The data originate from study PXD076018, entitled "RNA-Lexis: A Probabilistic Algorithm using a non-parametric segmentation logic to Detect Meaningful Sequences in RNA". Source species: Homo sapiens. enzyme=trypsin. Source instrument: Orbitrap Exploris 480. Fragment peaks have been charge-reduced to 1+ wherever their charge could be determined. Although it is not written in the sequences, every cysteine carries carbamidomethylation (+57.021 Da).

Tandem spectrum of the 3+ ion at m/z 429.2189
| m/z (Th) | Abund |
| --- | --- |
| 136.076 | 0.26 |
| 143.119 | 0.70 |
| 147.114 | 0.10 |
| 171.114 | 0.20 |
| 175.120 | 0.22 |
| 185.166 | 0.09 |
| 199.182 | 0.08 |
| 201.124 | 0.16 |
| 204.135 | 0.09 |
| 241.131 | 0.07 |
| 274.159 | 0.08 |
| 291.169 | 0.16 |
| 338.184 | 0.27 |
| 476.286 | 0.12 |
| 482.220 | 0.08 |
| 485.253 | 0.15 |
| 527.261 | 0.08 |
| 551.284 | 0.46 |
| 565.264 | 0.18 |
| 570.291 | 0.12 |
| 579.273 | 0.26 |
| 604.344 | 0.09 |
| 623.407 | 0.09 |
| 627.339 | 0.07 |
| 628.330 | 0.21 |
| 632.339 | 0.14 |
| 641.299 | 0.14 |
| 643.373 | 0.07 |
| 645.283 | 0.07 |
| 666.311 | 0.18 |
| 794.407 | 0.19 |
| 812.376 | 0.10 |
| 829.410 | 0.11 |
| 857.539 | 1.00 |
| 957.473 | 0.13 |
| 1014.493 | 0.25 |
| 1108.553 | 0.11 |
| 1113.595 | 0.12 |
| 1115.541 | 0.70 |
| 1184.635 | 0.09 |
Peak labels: y1 +K 147.114, y2 +G 204.135, y3 +S 291.169, y5 +PY 551.284, y6 +D 666.311, y7 +K 794.407, y8 +Y 957.473, y9 +G 1014.493, y10 +T 1115.541, b2 +AV 171.114, a2 143.119, internal VT 201.124, imm. Y 136.076
Top hit: AVTGYKDPYSGK - high, 99%
Modifications: none
Molecular formula: C58H88N14O19
Calculated mass: 1284.6350 Da
Cleavages seen: 9 of 11
Source protein: Plectin (PLEC, Q15149)
Organism: Homo sapiens
Observed mass: 1284.635 Da
Order not fixed by the main ion series: A1-V2, P8-Y9